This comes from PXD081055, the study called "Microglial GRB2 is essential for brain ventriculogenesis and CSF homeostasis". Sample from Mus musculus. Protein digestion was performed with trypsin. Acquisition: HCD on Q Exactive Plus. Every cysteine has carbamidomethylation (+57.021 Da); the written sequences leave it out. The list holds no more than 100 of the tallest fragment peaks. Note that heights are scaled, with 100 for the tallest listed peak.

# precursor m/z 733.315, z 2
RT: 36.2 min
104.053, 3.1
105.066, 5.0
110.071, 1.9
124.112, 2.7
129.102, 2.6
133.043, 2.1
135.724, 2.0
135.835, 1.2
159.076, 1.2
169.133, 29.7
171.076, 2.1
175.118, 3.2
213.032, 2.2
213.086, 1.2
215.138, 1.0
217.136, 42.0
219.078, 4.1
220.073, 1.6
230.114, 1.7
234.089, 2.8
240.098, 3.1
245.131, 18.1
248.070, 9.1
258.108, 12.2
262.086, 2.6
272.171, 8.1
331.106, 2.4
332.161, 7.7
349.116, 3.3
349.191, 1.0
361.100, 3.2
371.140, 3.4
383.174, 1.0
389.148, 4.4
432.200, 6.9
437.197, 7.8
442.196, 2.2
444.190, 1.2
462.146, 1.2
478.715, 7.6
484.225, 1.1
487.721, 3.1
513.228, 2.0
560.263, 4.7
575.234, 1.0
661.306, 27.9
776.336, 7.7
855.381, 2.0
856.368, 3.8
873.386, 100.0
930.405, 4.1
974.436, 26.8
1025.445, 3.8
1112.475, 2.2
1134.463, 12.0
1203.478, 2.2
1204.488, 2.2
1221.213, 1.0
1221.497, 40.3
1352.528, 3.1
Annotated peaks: y7 873.39, a2 217.14, y10 1221.50, y5 661.31, y8 974.44, b2 245.13, y9 1134.46, internal-SC 248.07, y2 272.17, y7²⁺ 437.20, b3 332.16, y6 776.34, y8-H2O²⁺ 478.72, y3 432.20, y4 560.26, internal-MS 219.08, y7-NH3 856.37, internal-SCT 349.12, y1 175.12, immonium M 104.05, y11 1352.53, y8²⁺ 487.72, internal-CT-CO 234.09, internal-CT 262.09, internal-SCT-H2O 331.11, y10-H2O M+1 1204.49, internal-PDTQ 442.20, y10-H2O 1203.48, immonium C(cam) 133.04, y7-H2O 855.38, internal-TQ 230.11, internal-SC-CO 220.07, internal-PD 213.09, b5-H2O 575.23
Top candidate: IMSCTPDTQCPR, 99%
Formula: C57H96N18O21S3
Bond coverage: 11 of 11
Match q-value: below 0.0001
Organism: Mus musculus
Residues whose order the peaks leave open: none